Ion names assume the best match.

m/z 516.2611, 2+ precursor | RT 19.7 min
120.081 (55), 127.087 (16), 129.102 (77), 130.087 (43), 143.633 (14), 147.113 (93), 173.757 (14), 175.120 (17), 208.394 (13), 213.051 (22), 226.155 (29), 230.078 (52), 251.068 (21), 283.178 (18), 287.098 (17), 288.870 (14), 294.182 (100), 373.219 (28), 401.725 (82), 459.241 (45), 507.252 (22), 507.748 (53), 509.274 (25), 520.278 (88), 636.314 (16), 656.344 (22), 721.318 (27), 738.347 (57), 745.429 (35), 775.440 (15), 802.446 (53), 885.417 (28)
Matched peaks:
147.113 y1
294.182 y2
520.278 y4
745.429 y6
373.219 y6^2
802.446 y7
401.725 y7^2
459.241 y8^2
230.078 b2
287.098 b3
738.347 b7
885.417 b8
129.102 y1-18
130.087 y1-17
213.051 b2-17
721.318 b7-17
507.252 prec-18^2
507.748 prec-17^2
226.155 PK internal
283.178 GPK internal
120.081 immonium F
Peptide: NDGPKPEFK
Chance of being right: 0.99
Modifications: none; Elemental formula: C46H70N12O15; Mass error: -0.7 ppm; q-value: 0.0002; Source protein: Extracellular metalloproteinase NpI (NpI, Q2U1G7); Protein positions: 544-552; Taxon: Aspergillus oryzae; Observed mass: 1030.508 Da; Order not shown by the fragments: P4-K5, P6-E7

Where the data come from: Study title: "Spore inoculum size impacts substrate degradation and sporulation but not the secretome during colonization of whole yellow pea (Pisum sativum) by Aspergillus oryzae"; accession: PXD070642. The study's record names Lathyrus oleraceus and Aspergillus oryzae RIB40. The study asks how spore inoculum size affects solid-state fermentation of whole yellow pea by Aspergillus oryzae, grown for 7 days. Aqueous extracts of colonized peas from different inoculum sizes were compared by secretome proteomics, alongside enzyme assays, colonization, biomass loss and sporulation. Conditions of this sample: material: aqueous extract of colonized pea; time: 7 days; medium: whole yellow pea (solid-state fermentation). Protease for the digest: trypsin. Run on Orbitrap Exploris 480.